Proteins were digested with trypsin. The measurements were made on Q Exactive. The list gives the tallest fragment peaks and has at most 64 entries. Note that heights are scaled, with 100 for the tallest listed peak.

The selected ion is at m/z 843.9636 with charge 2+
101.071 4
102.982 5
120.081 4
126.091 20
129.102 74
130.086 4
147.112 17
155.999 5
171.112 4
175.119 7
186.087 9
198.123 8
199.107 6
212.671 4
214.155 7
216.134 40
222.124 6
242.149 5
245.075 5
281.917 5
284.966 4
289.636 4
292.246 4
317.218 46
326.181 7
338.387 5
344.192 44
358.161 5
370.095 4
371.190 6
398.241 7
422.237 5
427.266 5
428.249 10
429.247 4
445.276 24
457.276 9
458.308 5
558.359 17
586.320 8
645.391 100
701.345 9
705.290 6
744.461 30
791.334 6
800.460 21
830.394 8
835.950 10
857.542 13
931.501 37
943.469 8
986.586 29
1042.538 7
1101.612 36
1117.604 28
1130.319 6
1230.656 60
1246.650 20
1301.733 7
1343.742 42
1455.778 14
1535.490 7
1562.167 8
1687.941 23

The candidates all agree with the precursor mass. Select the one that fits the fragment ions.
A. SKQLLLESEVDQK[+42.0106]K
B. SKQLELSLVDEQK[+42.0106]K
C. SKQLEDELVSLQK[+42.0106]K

C, namely SKQLEDELVSLQK[+42.0106]K. The matched b and y ions number 9 for A, 11 for B and 19 for C.

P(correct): 99%
Explained peaks: 101.071 (imm(Q)); 126.091 (imm(K(ac)-17)); 129.102 (y1-18); 130.086 (y1-17); 147.112 (y1); 198.123 (b2-18); 199.107 (b2-17); 214.155 (int. QL-28); 216.134 (b2); 242.149 (int. QL); 245.075 (int. ED); 317.218 (y2); 326.181 (b3-18); 344.192 (b3); 358.161 (int. LED); 371.190 (int. QLE); 427.266 (y3-18); 428.249 (y3-17); 445.276 (y3); 457.276 (b4); 558.359 (y4); 586.320 (b5); 645.391 (y5); 701.345 (b6); 744.461 (y6); 830.394 (b7); 857.542 (y7); 943.469 (b8); 986.586 (y8); 1042.538 (b9); 1101.612 (y9); 1230.656 (y10); 1343.742 (y11)